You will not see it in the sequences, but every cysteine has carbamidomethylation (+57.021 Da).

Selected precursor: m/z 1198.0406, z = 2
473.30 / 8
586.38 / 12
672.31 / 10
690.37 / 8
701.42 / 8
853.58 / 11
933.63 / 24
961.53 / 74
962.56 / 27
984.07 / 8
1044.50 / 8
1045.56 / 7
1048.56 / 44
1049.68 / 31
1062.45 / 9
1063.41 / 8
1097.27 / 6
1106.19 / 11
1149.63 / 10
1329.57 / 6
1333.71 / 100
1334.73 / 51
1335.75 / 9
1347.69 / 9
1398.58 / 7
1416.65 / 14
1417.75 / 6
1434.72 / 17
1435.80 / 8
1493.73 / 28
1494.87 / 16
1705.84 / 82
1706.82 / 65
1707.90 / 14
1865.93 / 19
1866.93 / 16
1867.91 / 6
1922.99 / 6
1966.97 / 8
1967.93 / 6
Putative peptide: AIIMTCPDCPSTSPYDLSNPR (0.99)
PTMs: only the fixed ones; Elemental formula: C100H159N27O35S3; Theoretical neutral mass: 2394.0654 Da; Intensity explained: 95%; Cleavages seen: 12 of 20; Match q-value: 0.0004; Precursor neutral mass: 2394.067 Da; Cleavage: one end was not made by the enzyme
Interpreted peaks: y12 (1333.71), y15 (1705.84), y8 (961.53), y15 13C (1706.82), y12 13C (1334.73), y9 (1048.56), y9 13C (1049.68), y13 (1493.73), y8 13C (962.56), y16++ (933.63), y16 (1865.93), b13 (1434.72), y16 13C (1866.93), y13 13C (1494.87), b13-H2O (1416.65), y5 (586.38), y19++ (1106.19), y15++ (853.58), y10 (1149.63), b6-H2O (672.31), b12 (1347.69), b9 (1062.45), y6 (701.42), b9-H2O (1044.50), y17 (1966.97), b13 13C (1435.80), y4 (473.30), y17++ (984.07), b6 (690.37), b9-H2O 13C (1045.56), b12-H2O (1329.57), b13-H2O 13C (1417.75), y19-H2O++ (1097.27), b17 (1922.99), y17 13C (1967.93)

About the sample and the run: Enzymatic digestion was performed using trypsin. The instrument in this experiment was LTQ Orbitrap Velos; ions were fragmented by CID. Low-resolution MS/MS; allow 0.5 m/z on fragment masses.